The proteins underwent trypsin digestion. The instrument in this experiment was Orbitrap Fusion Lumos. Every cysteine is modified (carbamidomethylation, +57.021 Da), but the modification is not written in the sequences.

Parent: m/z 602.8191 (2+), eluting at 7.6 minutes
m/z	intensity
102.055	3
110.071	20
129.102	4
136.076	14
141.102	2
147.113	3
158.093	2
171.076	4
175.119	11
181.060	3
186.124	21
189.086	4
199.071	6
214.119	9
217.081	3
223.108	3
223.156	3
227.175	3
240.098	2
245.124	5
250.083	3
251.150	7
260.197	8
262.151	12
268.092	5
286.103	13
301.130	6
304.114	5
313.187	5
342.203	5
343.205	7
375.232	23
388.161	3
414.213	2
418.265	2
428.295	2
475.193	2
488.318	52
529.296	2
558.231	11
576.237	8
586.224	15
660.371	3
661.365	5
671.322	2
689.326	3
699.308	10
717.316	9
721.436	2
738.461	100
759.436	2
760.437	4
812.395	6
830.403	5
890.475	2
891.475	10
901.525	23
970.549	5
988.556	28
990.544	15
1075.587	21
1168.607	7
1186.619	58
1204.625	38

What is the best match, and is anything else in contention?
ESSYHLLISR
Match probability: 99%

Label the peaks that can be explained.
[(175.12, "y1"), (262.15, "y2"), (375.23, "y3"), (488.32, "y4"), (738.46, "y6"), (901.53, "y7"), (988.56, "y8"), (1075.59, "y9"), (217.08, "b2"), (304.11, "b3"), (717.32, "b6"), (830.40, "b7"), (158.09, "y1-NH3"), (245.12, "y2-NH3"), (721.44, "y6-NH3"), (970.55, "y8-H2O"), (529.30, "y9-H2O(2+)"), (199.07, "b2-H2O"), (286.10, "b3-H2O"), (586.22, "b5-H2O"), (699.31, "b6-H2O"), (812.40, "b7-H2O"), (102.06, "a1"), (189.09, "a2"), (689.33, "a6"), (1204.63, "prec"), (223.16, "internal HL-CO"), (227.18, "internal LL"), (251.15, "internal HL"), (301.13, "internal YH"), (388.16, "internal SYH"), (414.21, "internal YHL"), (475.19, "internal SSYH"), (110.07, "Imm-H"), (136.08, "Imm-Y")]

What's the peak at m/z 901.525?
The peak at m/z 901.525 comes from y7, that is, the last 7 residues (YHLLISR), charge 1+.

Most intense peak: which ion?
m/z 738.461 is assigned as y6, that is, the last 6 residues (HLLISR), charge 1+.

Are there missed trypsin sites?
No missed sites.